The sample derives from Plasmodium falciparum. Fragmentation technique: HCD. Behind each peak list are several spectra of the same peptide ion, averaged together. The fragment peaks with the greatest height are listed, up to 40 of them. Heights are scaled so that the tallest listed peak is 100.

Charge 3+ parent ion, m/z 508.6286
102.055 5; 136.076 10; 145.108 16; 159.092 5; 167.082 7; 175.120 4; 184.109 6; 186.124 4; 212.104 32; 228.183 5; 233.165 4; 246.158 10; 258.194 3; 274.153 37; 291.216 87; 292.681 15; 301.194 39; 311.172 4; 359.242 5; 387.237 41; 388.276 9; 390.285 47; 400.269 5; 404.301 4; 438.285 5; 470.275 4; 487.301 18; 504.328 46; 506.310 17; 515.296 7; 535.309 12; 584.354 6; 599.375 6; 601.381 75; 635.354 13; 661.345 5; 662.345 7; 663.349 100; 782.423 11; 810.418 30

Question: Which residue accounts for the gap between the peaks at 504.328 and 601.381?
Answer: For a gap of 97.053, the match is proline (P), with residue mass 97.053.

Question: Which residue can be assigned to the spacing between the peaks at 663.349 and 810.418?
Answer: Delta = 147.069; match: phenylalanine (F) (residue mass 147.068).

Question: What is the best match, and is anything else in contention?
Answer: (+144.10)-ELFEFLPNVK(+144.10)
Posterior probability: 99%

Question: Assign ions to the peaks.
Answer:
m/z 291.216: y1
m/z 390.285: y2
m/z 504.328: y3
m/z 601.381: y4
m/z 301.194: y4++
m/z 274.153: b1
m/z 387.237: b2
m/z 663.349: b4
m/z 810.418: b5
m/z 487.301: y3-NH3
m/z 584.354: y4-NH3
m/z 292.681: y4-NH3++
m/z 246.158: a1
m/z 359.242: a2
m/z 506.310: a3
m/z 635.354: a4
m/z 782.423: a5
m/z 184.109: int. PN-CO
m/z 212.104: int. PN
m/z 311.172: int. PNV
m/z 102.055: E immonium
m/z 145.108: intact tag

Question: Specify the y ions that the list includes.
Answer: y1, y2, y3 and y4.